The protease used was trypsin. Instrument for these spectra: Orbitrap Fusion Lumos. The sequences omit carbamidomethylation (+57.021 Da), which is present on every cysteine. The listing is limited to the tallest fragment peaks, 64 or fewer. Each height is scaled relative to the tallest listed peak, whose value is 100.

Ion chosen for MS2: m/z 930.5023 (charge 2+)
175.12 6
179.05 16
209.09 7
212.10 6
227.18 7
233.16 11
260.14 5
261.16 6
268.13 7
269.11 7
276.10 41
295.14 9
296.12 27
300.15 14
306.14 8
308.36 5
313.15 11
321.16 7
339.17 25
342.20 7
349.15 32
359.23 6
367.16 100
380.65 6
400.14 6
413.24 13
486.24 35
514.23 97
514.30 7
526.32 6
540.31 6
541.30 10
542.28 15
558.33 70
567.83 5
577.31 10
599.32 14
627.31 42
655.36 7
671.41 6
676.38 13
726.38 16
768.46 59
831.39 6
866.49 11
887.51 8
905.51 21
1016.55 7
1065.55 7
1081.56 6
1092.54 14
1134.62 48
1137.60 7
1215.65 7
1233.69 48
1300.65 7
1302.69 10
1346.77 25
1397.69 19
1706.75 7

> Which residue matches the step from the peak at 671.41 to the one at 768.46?
The observed gap, 97.05, agrees with the residue mass of proline (P), 97.05.

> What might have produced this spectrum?
(pyro)-QPSAFIVTQHPLPNTVK - 99%

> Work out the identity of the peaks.
558.33 y5 | 671.41 y6 +L | 768.46 y7 +P | 905.51 y8 +H | 1134.62 y10 +TQ | 567.83 y10^2+ | 1233.69 y11 +V | 1346.77 y12 +I | 209.09 b2 +(pyro)-QP | 296.12 b3 +S | 367.16 b4 +A | 514.23 b5 +F | 627.31 b6 +I | 726.38 b7 +V | 1092.54 b10 +TQH | 1302.69 b12 +PL | 540.31 y5-H2O | 541.30 y5-NH3 | 887.51 y8-H2O | 1016.55 y9-NH3 | 866.49 y16-NH3^2+ | 349.15 b4-H2O | 268.13 a3 | 339.17 a4 | 486.24 a5 | 599.32 a6 | 212.10 PN internal | 233.16 FI-CO internal | 261.16 FI internal | 295.14 PNT-H2O internal | 306.14 SAF internal | 313.15 PNT internal

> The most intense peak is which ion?
m/z 367.16 is assigned as b4, that is, the first 4 residues (QPSA), charge 1+.

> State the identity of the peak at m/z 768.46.
It is y7 at m/z 768.46: the last 7 residues (PLPNTVK), charge 1+.

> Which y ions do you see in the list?
y5, y6, y7, y8, y10, y11 and y12.